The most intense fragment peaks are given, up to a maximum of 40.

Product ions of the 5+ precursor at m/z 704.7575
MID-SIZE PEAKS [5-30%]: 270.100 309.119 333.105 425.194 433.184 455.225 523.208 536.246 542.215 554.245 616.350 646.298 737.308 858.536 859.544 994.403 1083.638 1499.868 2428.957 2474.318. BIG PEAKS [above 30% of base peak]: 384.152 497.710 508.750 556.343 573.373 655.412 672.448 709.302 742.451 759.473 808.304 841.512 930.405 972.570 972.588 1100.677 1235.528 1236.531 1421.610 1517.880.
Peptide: SVEM[Oxidation]HHEQLEQGVPGDNVGFNVKNVSVK[Dimethyl]EIR
Est. probability: 0.30
Other contenders: other (prob. 0.70)
Ion assignments:
384.152 → internal PGDN
497.710 → b8²⁺
536.246 → b5-CH4SO
554.245 → b9²⁺
556.343 → y4-NH3
573.373 → y4
655.412 → y5-NH3
672.448 → y5
737.308 → b6
742.451 → y6-NH3
759.473 → y6
841.512 → y7-NH3
858.536 → y7
930.405 → b8-CH4SO
972.588 → y8
994.403 → b8
1100.677 → y9
1236.531 → b10
1421.610 → b12
1499.868 → y13-H2O
1517.880 → y13

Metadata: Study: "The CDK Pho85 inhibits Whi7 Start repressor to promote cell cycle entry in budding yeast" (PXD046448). The biological material was derived from Saccharomyces cerevisiae. Phosphoproteomics of budding yeast comparing wild-type and pho85 deletion cells expressing GAL1-driven WHI7-HA induced with beta-estradiol. Whi7 was immunoprecipitated and phosphopeptides were enriched to find Pho85-dependent phosphorylation. Conditions of this sample: genotype: pho85 deletion; method: TiO2 phospho enrichment, timsTOF Flex ddaPASEF. The enzyme used for digestion was trypsin.